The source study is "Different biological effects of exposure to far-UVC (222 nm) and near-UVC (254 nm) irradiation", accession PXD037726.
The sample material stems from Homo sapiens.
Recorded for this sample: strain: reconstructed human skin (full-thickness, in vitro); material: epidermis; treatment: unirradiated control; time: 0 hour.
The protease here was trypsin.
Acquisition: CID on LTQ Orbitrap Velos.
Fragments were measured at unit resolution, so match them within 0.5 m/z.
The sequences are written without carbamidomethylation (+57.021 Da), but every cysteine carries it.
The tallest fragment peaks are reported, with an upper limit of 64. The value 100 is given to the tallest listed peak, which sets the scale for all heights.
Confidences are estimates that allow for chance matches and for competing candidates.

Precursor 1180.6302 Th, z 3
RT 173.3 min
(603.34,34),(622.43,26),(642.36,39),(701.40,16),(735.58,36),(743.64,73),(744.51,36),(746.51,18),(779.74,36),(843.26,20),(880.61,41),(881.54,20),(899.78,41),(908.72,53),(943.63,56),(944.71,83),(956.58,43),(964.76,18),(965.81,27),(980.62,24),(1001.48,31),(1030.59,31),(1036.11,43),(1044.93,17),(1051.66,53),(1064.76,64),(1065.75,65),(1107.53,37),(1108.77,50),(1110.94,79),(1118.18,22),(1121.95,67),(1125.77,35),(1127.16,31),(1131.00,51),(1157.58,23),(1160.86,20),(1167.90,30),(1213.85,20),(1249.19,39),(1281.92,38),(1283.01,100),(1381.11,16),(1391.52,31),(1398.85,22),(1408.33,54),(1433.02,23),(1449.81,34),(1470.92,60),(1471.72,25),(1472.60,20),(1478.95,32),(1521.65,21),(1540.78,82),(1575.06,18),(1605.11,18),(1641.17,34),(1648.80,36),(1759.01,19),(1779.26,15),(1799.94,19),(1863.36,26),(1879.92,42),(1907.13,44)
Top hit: ASFAN(+0.98)EDGQVSPGSLLLAGAIAGMPAASLVTPADVIK
Probability: 20%
Not ruled out: ASFANEDGQVSPGSLLLAGAIAGMPAASLVTPADVIK isolated at M+1 [20%]; ASFANEDGQ(+0.98)VSPGSLLLAGAIAGMPAASLVTPADVIK [10%]
Identified fragments (top candidate): {"y_6+": 642.36, "y_7+": 743.64, "y_13+": 1281.92, "y_15++": 735.58, "y_16+": 1540.78, "b_11+": 1107.53, "b_18+": 1759.01, "b_19++": 908.72, "b_22++": 1036.11, "b_23++": 1064.76, "b_31++": 1449.81, "b_35++": 1641.17, "b_19-H2O++": 899.78, "y_7+ iso1": 744.51}